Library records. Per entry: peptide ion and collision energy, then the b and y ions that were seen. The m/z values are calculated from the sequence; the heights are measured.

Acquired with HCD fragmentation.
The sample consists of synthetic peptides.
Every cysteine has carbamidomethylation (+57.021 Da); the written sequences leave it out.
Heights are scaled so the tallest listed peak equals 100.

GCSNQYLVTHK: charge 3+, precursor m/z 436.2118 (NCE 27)
BEGIN PEAKS
    484.288(100) y4+
    597.372(94) y5+
    545.288(93) y9++
    385.219(57) y3+
    760.435(53) y6+
    218.059(45) b2+
    547.193(36) b5+
    284.172(29) y2+
    147.113(21) y1+
    888.494(18) y7+
    501.772(15) y8++
    710.256(11) b6+
    444.751(9) y7++
    242.648(7) y4++
    299.190(7) y5++
    419.134(7) b4+
    380.721(6) y6++
    625.303(3) y10++
    305.091(3) b3+
    823.340(2) b7+
END PEAKS

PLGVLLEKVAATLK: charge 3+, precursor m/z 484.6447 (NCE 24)
BEGIN PEAKS
    621.395(100) y12++
    677.937(55) y13++
    211.144(18) b2+
    602.387(12) y6+
    480.318(9) b5+
    543.350(8) y10++
    503.319(8) y5+
    365.745(7) y7++
    147.113(7) y1+
    593.402(6) b6+
    367.234(6) b4+
    730.482(5) y7+
    722.445(5) b7+
    859.525(4) y8+
    486.808(3) y9++
    596.869(3) b12++
    475.308(3) b9++
    268.166(3) b3+
    592.884(3) y11++
    432.282(2) y4+
    301.697(2) y6++
END PEAKS

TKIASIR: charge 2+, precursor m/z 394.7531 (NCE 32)
BEGIN PEAKS
    559.356(100) y5+
    446.272(51) y4+
    175.119(21) y1+
    230.150(19) b2+
    344.229(8) y6++
    375.235(8) y3+
    343.234(7) b3+
    687.451(1) y6+
    288.203(1) y2+
END PEAKS

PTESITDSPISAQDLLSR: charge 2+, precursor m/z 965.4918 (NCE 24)
BEGIN PEAKS
    1402.717(100) y13+
    1099.611(88) y10+
    1186.643(67) y11+
    1301.670(43) y12+
    744.341(41) b7+
    889.474(35) y8+
    415.182(29) b4+
    528.266(28) b5+
    831.373(27) b8+
    262.151(22) y2+
    328.150(20) b3+
    629.314(18) b6+
    731.405(16) y6+
    488.319(16) y4+
    1041.510(14) b10+
    802.442(14) y7+
    1602.833(13) y15+
    199.108(13) b2+
    175.119(12) y1+
    375.235(12) y3+
    1515.801(9) y14+
    603.346(9) y5+
    1731.876(8) y16+
    1199.579(7) b12+
    1555.749(7) b15+
    866.442(7) y16++
    1002.558(5) y9+
END PEAKS

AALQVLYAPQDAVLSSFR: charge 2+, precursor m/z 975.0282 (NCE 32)
BEGIN PEAKS
    1119.579(100) y10+
    1190.616(74) y11+
    1353.680(64) y12+
    1466.764(41) y13+
    384.224(30) b4+
    483.293(25) b5+
    779.441(20) y7+
    256.166(13) b3+
    1565.832(12) y14+
    496.251(8) y4+
    596.377(8) b6+
    175.119(6) y1+
    894.468(6) y8+
    609.336(5) y5+
END PEAKS

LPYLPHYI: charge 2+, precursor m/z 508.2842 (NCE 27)
BEGIN PEAKS
    451.742(100) y7++
    529.277(29) y4+
    805.424(21) y6+
    902.477(14) y7+
    642.361(11) y5+
    211.144(9) b2+
    295.165(9) y2+
    374.207(7) b3+
    721.403(7) b6+
    432.224(6) y3+
    361.205(5) b6++
    442.737(4) b7++
    487.292(2) b4+
    132.102(1) y1+
    884.466(1) b7+
    584.344(1) b5+
    403.216(1) y6++
END PEAKS

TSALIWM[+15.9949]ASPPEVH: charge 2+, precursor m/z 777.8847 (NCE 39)
BEGIN PEAKS
    578.293(100) y5+
    260.124(69) b3+
    156.077(46) y1+
    481.241(26) y4+
    373.208(25) b4+
    255.145(22) y2+
    665.325(11) y6+
    189.087(8) b2+
    736.362(5) y7+
    819.407(4) b7+
    384.188(4) y3+
    486.292(3) b5+
    883.398(3) y8+
    1069.477(2) y9+
    672.372(2) b6+
    648.326(1) y11++
    1182.561(1) y10+
END PEAKS

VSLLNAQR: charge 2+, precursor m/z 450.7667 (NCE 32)
BEGIN PEAKS
    601.342(100) y5+
    801.458(89) y7+
    488.258(71) y4+
    175.119(63) y1+
    714.426(60) y6+
    187.108(23) b2+
    374.215(15) y3+
    527.319(11) b5+
    303.178(8) y2+
END PEAKS

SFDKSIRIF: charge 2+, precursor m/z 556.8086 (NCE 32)
BEGIN PEAKS
    635.388(100) y5+
    878.509(73) y7+
    763.482(51) y6+
    439.758(30) y7++
    235.108(26) b2+
    548.355(18) y4+
    166.086(17) y1+
    513.293(15) y8++
    382.245(14) y6++
    417.727(14) b7++
    435.271(12) y3+
    350.135(12) b3+
    834.447(8) b7+
    474.269(6) b8++
END PEAKS